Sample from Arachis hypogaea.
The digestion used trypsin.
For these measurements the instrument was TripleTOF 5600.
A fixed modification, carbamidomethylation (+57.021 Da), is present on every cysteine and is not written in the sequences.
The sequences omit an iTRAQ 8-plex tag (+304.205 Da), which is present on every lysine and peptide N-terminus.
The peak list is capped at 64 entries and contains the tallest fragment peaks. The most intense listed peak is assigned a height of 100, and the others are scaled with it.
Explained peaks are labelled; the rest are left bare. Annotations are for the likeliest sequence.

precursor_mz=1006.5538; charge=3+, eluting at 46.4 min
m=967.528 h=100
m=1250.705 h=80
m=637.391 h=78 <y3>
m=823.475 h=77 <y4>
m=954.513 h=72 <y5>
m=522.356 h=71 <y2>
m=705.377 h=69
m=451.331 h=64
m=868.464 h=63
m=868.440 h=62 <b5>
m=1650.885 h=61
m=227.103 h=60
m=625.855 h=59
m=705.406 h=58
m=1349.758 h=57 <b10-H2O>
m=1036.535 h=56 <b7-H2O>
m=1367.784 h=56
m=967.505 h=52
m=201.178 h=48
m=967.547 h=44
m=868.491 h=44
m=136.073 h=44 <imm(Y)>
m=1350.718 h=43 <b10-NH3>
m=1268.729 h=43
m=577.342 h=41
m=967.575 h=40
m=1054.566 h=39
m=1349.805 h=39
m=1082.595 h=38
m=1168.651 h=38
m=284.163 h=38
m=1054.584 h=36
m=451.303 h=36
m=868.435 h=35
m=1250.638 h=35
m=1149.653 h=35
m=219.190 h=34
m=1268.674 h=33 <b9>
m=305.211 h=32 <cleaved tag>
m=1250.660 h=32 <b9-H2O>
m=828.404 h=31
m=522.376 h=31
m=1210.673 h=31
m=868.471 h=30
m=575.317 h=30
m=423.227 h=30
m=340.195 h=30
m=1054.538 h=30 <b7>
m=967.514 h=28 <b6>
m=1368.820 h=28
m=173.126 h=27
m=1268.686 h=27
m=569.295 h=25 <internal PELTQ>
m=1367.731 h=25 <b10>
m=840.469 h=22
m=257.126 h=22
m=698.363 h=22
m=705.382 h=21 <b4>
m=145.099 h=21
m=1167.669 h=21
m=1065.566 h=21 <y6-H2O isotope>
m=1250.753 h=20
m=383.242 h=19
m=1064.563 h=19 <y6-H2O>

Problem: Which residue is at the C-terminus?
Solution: Lysine, i.e. K.

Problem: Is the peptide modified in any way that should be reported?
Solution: No, none to report.

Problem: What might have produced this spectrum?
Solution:
* GSQQYVSLTVPELTQQMWDAK, very high

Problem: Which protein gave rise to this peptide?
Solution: Tubulin beta chain (Ahy_B06g079820, A0A444YG88), residues 285 to 305 (other genes whose proteins hold it: 3).

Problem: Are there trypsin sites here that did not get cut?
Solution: Zero missed sites.

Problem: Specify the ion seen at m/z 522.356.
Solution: It is y2 at m/z 522.356: the last 2 residues (AK), charge 1+.